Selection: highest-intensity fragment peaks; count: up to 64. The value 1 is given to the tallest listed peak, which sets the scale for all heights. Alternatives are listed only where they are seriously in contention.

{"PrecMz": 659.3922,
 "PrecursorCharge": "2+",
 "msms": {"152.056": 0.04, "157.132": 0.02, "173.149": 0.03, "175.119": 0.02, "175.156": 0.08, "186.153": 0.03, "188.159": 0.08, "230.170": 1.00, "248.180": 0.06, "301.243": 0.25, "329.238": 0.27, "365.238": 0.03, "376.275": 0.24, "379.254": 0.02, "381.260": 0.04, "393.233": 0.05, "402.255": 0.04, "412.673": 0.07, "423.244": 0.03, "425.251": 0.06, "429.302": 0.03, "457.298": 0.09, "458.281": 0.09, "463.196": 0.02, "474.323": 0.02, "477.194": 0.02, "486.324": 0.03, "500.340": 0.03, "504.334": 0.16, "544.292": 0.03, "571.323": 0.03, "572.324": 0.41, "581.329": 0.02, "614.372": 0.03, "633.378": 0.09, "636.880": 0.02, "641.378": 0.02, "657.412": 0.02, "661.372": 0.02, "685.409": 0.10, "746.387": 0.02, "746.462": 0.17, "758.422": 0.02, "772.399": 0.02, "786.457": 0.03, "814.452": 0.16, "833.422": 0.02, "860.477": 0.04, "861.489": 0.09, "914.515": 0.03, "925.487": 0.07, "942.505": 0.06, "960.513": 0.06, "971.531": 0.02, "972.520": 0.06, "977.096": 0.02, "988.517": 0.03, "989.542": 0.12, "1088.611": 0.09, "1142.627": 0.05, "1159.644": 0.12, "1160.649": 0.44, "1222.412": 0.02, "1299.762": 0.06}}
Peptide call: [+229.1629]-VQDLEQK[+229.1629]
Match confidence: firm, 99%
Modified residues: a TMT 6/10/11-plex tag on the N-terminus and a TMT 6/10/11-plex tag on K7; Precursor mass error: -0.5 ppm; Matched intensity: 63%; Bonds covered: 6 of 6; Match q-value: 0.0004; Taxon: Mus musculus; Neutral mass: 1316.770 Da
Marked peaks:
  230.170 whole tag
  301.243 a1
  329.238 b1
  376.275 y1
  429.302 a2
  457.298 b2
  486.324 y2-H2O
  504.334 y2
  572.324 b3
  633.378 y3
  657.412 a4
  685.409 b4
  746.462 y4
  786.457 a5
  814.452 b5
  861.489 y5
  914.515 a6
  925.487 b6-NH3
  942.505 b6
  971.531 y6-H2O
  972.520 y6-NH3
  989.542 y6

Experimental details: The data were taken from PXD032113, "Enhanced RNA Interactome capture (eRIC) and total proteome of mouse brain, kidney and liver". Biological source: Mus musculus. Protease used: trypsin. Note that the instrument was Orbitrap Fusion Lumos.